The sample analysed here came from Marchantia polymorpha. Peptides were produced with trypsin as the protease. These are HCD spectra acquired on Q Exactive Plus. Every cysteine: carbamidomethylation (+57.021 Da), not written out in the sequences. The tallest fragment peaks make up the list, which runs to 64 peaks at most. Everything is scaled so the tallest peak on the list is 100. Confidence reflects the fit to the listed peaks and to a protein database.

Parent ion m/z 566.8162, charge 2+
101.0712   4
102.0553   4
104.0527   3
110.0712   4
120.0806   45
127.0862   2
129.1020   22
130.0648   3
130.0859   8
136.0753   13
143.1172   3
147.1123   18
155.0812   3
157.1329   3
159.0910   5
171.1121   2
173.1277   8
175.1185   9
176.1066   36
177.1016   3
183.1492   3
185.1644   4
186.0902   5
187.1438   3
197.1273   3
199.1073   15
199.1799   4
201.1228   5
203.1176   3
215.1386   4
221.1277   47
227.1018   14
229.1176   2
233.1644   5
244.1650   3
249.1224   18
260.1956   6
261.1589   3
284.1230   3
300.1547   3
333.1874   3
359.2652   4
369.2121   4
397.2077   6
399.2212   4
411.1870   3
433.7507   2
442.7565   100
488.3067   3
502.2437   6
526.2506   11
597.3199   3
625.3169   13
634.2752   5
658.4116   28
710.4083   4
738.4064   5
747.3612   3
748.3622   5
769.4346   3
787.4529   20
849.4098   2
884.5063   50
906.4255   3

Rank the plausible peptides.
FTPEGLEVLK (confident, 99%)

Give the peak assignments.
ion	m/z
y1	147.11
y2	260.20
y3	359.27
y4	488.31
y6	658.41
y7	787.45
y8	884.51
y8²⁺	442.76
b2	249.12
y1-H2O	129.10
y1-NH3	130.09
y8-H2O²⁺	433.75
a2	221.13
internal GL-CO	143.12
internal GL	171.11
internal TP	199.11
internal EV-CO	201.12
internal PE	227.10
internal EV	229.12
internal PEG	284.12
internal EGL	300.15
internal PEGL	397.21
internal GLEV	399.22
internal PEGLE	526.25
internal PEGLEV	625.32
imm. E	102.06
imm. F	120.08